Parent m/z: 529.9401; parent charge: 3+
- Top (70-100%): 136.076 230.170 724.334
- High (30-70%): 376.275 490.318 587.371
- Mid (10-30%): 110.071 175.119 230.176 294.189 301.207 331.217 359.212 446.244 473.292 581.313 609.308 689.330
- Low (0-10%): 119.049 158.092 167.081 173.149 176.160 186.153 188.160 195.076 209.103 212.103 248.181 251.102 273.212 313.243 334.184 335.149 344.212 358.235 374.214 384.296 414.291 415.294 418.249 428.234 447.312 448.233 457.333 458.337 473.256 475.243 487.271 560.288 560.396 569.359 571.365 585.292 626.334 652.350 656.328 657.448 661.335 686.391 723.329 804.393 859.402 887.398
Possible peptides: {"[TMT6plex]-ESYDYNPNK[TMT6plex]": 0.99}
Mods: a TMT 6/10/11-plex tag on the N-terminus and a TMT 6/10/11-plex tag on K9 | Theoretical neutral mass: 1586.7982 Da | Precursor error: +0.2 ppm | Protein's organism: Homo sapiens
Explained peaks:
| m/z | ion |
|---|---|
| 376.275 | y1 |
| 490.318 | y2 |
| 587.371 | y3 |
| 294.189 | y3^2 |
| 359.212 | b1 |
| 446.244 | b2 |
| 609.308 | b3 |
| 724.334 | b4 |
| 887.398 | b5 |
| 473.292 | y2-NH3 |
| 569.359 | y3-H2O |
| 428.234 | b2-H2O |
| 331.217 | a1 |
| 418.249 | a2 |
| 581.313 | a3 |
| 859.402 | a5 |
| 212.103 | int NP |
| 251.102 | int SY |
| 136.076 | immonium Y |
| 230.170 | cleaved tag |

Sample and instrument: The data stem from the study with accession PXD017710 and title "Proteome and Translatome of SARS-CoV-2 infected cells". In terms of species, the sample is from Homo sapiens. Sample details: run type: fraction series; material: cells; fraction: 2. Digest: trypsin. Measured on Q Exactive HF (HCD).